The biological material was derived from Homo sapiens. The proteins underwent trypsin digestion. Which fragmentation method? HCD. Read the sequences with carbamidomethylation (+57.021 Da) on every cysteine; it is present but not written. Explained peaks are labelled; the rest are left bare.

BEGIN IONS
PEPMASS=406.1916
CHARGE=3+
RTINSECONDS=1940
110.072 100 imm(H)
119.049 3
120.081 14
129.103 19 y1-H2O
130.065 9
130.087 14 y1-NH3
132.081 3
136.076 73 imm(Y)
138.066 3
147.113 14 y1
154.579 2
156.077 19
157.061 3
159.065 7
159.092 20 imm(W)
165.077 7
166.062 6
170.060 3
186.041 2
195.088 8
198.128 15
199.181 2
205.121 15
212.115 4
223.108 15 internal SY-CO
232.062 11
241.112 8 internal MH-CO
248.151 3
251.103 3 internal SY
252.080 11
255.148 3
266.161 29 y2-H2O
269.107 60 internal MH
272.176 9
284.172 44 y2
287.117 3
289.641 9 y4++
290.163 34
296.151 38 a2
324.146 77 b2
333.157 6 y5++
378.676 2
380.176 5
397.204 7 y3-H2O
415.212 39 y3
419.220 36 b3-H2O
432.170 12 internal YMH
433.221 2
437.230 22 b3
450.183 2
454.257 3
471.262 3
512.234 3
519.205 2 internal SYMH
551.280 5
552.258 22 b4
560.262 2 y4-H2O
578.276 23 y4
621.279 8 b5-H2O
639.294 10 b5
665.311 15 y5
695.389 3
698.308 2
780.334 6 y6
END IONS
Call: HWLN[Deamidated]SYMHK
Match probability: 99%
Modifications: deamidation on N4; Molecular formula: C56H77N15O14S; Calculated monoisotopic mass: 1215.5495 Da; Matched intensity: 76%; Bond coverage: 7 of 8; Protein's organism: Homo sapiens; Order not fixed by the main ion series: H1-W2